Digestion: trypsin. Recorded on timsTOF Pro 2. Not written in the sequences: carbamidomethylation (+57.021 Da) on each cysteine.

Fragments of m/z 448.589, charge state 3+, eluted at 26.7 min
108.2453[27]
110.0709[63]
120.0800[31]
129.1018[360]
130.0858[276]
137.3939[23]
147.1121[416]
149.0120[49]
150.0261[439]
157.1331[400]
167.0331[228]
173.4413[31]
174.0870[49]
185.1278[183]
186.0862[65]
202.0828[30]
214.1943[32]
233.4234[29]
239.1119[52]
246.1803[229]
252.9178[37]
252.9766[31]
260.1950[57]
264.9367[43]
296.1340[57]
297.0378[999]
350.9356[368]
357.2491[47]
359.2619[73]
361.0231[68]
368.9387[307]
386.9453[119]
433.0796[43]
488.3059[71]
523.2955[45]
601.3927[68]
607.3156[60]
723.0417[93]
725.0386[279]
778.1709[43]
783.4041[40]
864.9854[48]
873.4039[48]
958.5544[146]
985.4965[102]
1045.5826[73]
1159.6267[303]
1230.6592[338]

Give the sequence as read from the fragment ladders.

The precursor at m/z 448.589 with charge 3+ has a neutral mass of 1342.745 Da.

Stepping through the y ions from the C-terminus, beginning from water plus a proton (19.018):
y1 147.1121: +128.0943 = K
y2 246.1803: +99.0682 = V
y3 359.2619: +113.0816 = L/I
y4 488.3059: +129.0440 = E
y5 601.3927: +113.0868 = L/I
y? 958.5544: +357.1617 = a gap of unknown composition
y? 1045.5826: +87.0282 = S
y? 1159.6267: +114.0441 = N
y? 1230.6592: +71.0325 = A
From the last y ion to the whole peptide (MH+): 113.09 = L/I

Series: b; read from: N-terminus; start: a proton (1.007):
b2 185.1278: +184.1205 = a mass that would fit A + L/I
b? 985.4965: +800.3687 = a gap of unknown composition
What remains between the final b ion and the whole peptide (MH+, less water)? 340.25 = a gap of unknown composition

From these steps alone: LANS[357.1617]LELVK. L = Leu or Ile.

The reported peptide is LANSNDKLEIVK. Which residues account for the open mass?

- NDK: calculated 357.165, observed 357.1617
Total: 1342.746 Da calculated, 1342.745 Da from the precursor.

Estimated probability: 0.99
Annotation: y1-H2O at 129.1018, y1-NH3 at 130.0858, y1 at 147.1121, a2 at 157.1331, b2 at 185.1278, y2 at 246.1803, y3 at 359.2619, y4 at 488.3059, y9++ at 523.2955, y5 at 601.3927, y8 at 958.5544, b9 at 985.4965, y9 at 1045.5826, y10 at 1159.6267, y11 at 1230.6592